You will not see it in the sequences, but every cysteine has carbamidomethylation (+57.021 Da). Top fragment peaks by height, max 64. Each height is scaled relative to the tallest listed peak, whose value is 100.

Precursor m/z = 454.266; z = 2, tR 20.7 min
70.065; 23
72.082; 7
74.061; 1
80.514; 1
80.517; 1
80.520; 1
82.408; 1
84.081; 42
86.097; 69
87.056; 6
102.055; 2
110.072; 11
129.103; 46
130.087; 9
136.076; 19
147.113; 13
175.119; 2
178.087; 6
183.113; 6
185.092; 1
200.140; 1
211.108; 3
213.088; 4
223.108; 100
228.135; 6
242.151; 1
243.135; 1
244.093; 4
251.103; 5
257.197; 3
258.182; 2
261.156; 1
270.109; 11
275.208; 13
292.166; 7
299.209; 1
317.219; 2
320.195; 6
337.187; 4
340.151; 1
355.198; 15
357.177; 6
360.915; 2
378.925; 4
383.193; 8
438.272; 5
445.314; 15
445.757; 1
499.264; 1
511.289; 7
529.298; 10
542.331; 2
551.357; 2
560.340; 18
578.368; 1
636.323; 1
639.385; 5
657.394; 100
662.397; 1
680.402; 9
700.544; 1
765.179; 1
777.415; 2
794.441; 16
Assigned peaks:
147.113,y1
275.208,y2
438.272,y3
551.357,y4
680.402,y5
794.441,y6
228.135,b2
357.177,b3
129.103,y1-H2O
130.087,y1-NH3
257.197,y2-H2O
258.182,y2-NH3
777.415,y6-NH3
211.108,b2-NH3
340.151,b3-NH3
200.140,a2
445.757,p-NH3^2+
84.081,immonium K-NH3
86.097,immonium L/I
87.056,immonium N
102.055,immonium E
136.076,immonium Y
Sequence: LNELYKK
Confidence in the match: 0.99
Lower-ranked matches: nothing close
Elemental formula: C42H70N10O12; Theoretical neutral mass: 906.5175 Da; Share of listed intensity explained: 41%; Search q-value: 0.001; Source protein: Uncharacterized protein (FUT82_04485, A0A0B7GW31); Residues the ladder does not order: none

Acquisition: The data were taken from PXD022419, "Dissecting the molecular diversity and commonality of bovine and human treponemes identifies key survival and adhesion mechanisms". Conditions of this sample: organism: Treponema phagedenis; material: cell pellet. Enzyme: trypsin. For these measurements the instrument was Q Exactive.